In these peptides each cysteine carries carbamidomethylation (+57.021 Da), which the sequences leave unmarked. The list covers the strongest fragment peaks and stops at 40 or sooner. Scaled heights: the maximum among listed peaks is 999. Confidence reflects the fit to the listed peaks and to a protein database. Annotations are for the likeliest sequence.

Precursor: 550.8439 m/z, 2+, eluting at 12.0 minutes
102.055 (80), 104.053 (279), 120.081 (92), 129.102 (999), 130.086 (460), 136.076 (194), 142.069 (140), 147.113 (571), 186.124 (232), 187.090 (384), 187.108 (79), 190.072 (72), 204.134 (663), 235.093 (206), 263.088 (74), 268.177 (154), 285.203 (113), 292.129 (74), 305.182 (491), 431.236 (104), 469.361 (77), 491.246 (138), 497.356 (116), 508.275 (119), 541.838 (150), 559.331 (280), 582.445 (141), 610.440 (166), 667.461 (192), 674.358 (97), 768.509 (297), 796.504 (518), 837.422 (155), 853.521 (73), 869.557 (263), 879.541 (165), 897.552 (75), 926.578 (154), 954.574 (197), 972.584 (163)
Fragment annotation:
| m/z | ion |
|---|---|
| 147.113 | y1+ |
| 204.134 | y2+ |
| 305.182 | y3+ |
| 491.246 | y5+ |
| 972.584 | y9+ |
| 285.203 | b2+ |
| 497.356 | b4+ |
| 610.440 | b5+ |
| 667.461 | b6+ |
| 796.504 | b7+ |
| 897.552 | b8+ |
| 954.574 | b9+ |
| 129.102 | y1-H2O+ |
| 130.086 | y1-NH3+ |
| 186.124 | y2-H2O+ |
| 187.108 | y2-NH3+ |
| 268.177 | b2-NH3+ |
| 879.541 | b8-H2O+ |
| 469.361 | a4+ |
| 582.445 | a5+ |
| 768.509 | a7+ |
| 869.557 | a8+ |
| 926.578 | a9+ |
| 541.838 | p-H2O++ |
| 102.055 | imm. E |
Suggested sequence: KRVLLGETGK (0.99)
Modifications: none
Calculated mass: 1099.6713 Da
Precursor error: +1.7 ppm
Intensity explained: 74%
Cleavages seen: 8 of 9
Protein: Small ribosomal subunit protein uS17 (Rps11, P62281)
Neutral mass: 1099.673 Da

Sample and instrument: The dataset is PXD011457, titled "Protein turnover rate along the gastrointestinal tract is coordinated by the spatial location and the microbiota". Origin (species): Mus musculus. Experimental condition: fraction: SAX fraction pH 11. Peptides were generated by digestion with trypsin. Note that fragmentation was by HCD.